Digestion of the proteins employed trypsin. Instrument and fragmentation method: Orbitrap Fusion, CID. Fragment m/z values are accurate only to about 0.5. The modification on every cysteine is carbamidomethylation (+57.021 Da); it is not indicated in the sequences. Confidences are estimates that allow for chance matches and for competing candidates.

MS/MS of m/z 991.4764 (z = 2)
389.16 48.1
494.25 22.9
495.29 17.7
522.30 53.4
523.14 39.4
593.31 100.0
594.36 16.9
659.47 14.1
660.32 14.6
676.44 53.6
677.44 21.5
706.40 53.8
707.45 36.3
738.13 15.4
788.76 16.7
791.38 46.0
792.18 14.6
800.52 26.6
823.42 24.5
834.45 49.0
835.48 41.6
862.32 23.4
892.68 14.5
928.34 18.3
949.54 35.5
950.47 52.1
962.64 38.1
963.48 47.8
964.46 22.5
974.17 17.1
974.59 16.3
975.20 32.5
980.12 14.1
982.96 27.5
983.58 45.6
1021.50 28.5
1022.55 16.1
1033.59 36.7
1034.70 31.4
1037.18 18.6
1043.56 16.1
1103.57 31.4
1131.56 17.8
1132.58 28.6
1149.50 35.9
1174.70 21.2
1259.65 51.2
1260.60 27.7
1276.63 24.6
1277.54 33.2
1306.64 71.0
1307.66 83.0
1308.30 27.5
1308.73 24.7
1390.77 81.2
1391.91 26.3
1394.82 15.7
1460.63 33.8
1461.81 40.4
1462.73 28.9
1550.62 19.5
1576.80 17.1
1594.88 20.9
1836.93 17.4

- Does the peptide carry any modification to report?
  Yes, the peptide carries cyclisation to pyroglutamate on the N-terminus.

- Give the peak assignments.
  389.16 (y4), 676.44 (y7), 791.38 (y8), 949.54 (y10), 1276.63 (y13), 1460.63 (y15), 522.30 (b5), 593.31 (b6), 706.40 (b7), 834.45 (b8), 962.64 (b9), 1033.59 (b10), 1306.64 (b13), 659.47 (y7-NH3), 1131.56 (y12-NH3), 1103.57 (b11-NH3), 1576.80 (b16-NH3), 494.25 (a5), 594.36 (b6 isotope), 677.44 (y7 isotope), 792.18 (y8 isotope)

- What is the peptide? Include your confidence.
  [Gln->pyro-Glu]-QTTAHALQQASADSTVNAGK
Estimated confidence: very strong, 99%